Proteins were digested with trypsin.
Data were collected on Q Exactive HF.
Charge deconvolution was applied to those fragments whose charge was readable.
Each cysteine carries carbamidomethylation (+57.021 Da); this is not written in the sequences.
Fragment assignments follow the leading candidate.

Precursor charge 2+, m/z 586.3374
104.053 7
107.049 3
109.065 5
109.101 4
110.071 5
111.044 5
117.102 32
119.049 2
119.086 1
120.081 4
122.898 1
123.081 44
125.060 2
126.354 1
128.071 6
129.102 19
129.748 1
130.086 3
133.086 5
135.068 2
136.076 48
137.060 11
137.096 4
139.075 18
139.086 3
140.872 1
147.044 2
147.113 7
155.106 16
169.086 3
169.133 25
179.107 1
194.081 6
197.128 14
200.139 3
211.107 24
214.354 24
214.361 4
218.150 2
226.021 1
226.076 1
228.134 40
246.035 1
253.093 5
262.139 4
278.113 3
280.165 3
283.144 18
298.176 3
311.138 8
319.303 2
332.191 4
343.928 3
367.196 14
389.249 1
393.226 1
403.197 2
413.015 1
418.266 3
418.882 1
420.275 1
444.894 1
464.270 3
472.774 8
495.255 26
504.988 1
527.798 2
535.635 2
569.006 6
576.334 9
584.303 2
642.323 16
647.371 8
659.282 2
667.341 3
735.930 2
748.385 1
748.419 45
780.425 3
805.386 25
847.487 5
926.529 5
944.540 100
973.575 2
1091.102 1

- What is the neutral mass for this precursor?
  With 1.00728 as the proton mass, (m/z − 1.00728) × 2 = 1170.660 Da.

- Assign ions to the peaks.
  m/z 129.102: y1-H2O
m/z 130.086: y1-NH3
m/z 147.113: y1
m/z 200.139: a2
m/z 211.107: b2-NH3
m/z 228.134: b2
m/z 280.165: internal-PVT-H2O
m/z 298.176: internal-PVT
m/z 418.266: y4
m/z 472.774: y10++
m/z 527.798: y11-H2O++
m/z 576.334: y6
m/z 647.371: y7
m/z 748.419: y8
m/z 847.487: y9
m/z 926.529: y10-H2O
m/z 944.540: y10

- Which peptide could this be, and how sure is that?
  1) VQPVTAGTGTLK (prob. 99%)

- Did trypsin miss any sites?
  No site was missed.

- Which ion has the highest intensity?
  m/z 944.540 represents y10, namely the last 10 residues (PVTAGTGTLK), charge 1+.

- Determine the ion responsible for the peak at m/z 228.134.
  m/z 228.134 is identified as b2, representing the first 2 residues (VQ), charge 1+.